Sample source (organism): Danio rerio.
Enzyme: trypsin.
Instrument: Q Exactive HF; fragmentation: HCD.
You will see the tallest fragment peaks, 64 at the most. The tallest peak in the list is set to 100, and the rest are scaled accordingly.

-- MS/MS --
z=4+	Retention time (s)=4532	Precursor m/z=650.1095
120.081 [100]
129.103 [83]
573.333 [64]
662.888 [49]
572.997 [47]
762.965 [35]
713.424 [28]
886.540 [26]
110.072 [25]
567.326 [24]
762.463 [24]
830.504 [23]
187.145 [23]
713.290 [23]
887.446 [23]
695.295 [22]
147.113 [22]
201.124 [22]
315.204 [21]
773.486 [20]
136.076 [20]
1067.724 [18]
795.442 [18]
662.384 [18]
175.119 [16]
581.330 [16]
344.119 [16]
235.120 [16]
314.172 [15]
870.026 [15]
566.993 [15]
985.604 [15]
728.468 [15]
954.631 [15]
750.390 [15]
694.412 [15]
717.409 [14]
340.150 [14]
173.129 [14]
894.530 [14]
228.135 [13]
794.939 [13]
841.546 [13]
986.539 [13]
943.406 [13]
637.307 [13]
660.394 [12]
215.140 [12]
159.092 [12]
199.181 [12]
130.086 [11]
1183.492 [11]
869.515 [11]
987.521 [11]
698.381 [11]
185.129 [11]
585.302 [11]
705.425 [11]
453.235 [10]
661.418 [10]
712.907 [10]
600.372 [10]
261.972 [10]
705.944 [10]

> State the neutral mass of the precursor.
Using (m/z − 1.00728) × 4, the mass is 2596.409 Da.

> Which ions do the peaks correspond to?
147.113 = y1 | 315.204 = y3 | 600.372 = y6 | 728.468 = y7 | 841.546 = y8 | 954.631 = y9 | 1067.724 = y10 | 762.463 = y14^2 | 235.120 = b2 | 129.103 = y1-H2O | 130.086 = y1-NH3 | 201.124 = y2-NH3 | 695.295 = b6-H2O | 943.406 = b8-H2O | 344.119 = int(NND) | 110.072 = H immonium | 120.081 = F immonium | 136.076 = Y immonium | 762.965 = y14^2 iso1

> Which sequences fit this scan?
HPNYNSFTINNDILLIKLATPAK (0.99)

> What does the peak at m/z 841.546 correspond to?
You are looking at y8 at m/z 841.546, which corresponds to the last 8 residues (IKLATPAK), charge 1+.

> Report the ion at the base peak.
The signal at m/z 120.081 corresponds to F immonium, namely the immonium ion of phenylalanine.